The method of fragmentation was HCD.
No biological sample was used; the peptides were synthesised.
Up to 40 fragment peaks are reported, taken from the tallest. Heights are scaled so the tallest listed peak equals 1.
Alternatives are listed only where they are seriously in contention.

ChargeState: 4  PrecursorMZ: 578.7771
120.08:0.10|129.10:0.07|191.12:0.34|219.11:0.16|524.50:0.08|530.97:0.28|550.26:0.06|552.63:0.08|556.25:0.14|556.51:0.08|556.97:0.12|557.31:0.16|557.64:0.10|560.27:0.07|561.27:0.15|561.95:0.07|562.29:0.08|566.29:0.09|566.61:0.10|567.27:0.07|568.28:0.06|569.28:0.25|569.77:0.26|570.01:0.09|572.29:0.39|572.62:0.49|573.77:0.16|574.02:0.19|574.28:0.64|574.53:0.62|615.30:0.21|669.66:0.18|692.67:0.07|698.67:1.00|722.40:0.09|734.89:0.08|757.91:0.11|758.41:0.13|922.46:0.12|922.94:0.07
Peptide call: AFSYC[Carbamidomethyl]SQYTLHQRIHSGEK 0.90
Modified residues: carbamidomethylation on C5 | Error: -0.5 ppm | Explained intensity: 48%
Fragment assignments: immonium F at 120.08, y1-H2O at 129.10, a2 at 191.12, b2 at 219.11, y14 3+ at 561.95, y14 3+ iso1 at 562.29, precursor-H2O 4+ at 574.28, precursor-NH3 4+ at 574.53, y15 3+ at 615.30, y16 3+ at 669.66, y17 3+ at 698.67, y12 2+ at 734.89, y15 2+ at 922.46